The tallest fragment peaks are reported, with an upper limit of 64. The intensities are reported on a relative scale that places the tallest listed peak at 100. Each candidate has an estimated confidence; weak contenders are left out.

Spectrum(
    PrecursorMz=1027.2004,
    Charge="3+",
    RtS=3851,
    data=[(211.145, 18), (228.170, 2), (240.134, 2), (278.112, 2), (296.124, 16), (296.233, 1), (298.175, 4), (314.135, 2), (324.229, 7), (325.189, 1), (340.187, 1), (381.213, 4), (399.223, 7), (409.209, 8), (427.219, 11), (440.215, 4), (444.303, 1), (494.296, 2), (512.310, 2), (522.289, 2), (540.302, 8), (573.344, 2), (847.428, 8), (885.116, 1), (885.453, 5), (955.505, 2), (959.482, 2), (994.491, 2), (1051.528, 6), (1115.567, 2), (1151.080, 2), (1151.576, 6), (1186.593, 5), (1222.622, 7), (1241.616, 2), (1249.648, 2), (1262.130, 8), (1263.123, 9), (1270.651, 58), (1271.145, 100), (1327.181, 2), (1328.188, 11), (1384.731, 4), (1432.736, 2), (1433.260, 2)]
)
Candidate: ESPLLPAAAELAFHTVNC[Carbamidomethyl]SALNAEELRR
Estimated confidence: fairly high
Calculated monoisotopic mass: 3078.5557 Da | Backbone bonds with an ion: 10 of 27 | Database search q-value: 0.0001 | Protein: DnaJ heat shock protein family (Hsp40) member C13 (Dnajc13, D4AFX7) | Organism: Mus musculus | Order not shown by the fragments: E1-P3, P6-A7, E10-L11, A12-F13, H14-E24, L26-R28
Ions assigned: 444.303 -> y3 | 573.344 -> y4 | 885.453 -> y15^2 | 994.491 -> y17^2 | 1115.567 -> y19^2 | 1151.080 -> y20^2 | 1186.593 -> y21^2 | 1270.651 -> y23^2 | 1327.181 -> y24^2 | 314.135 -> b3 | 427.219 -> b4 | 540.302 -> b5 | 1262.130 -> y23-NH3^2 | 296.124 -> b3-H2O | 409.209 -> b4-H2O | 522.289 -> b5-H2O | 399.223 -> a4 | 512.310 -> a5 | 240.134 -> internal-PAA | 298.175 -> internal-SPL | 324.229 -> internal-PLL | 440.215 -> internal-PAAAE | 1151.576 -> y20^2 M+1 | 1271.145 -> y23^2 M+1

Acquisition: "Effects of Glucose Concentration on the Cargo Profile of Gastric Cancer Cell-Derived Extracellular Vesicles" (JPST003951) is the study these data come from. The material is from Mus musculus. Protein digestion was performed with trypsin. The data come from Q Exactive.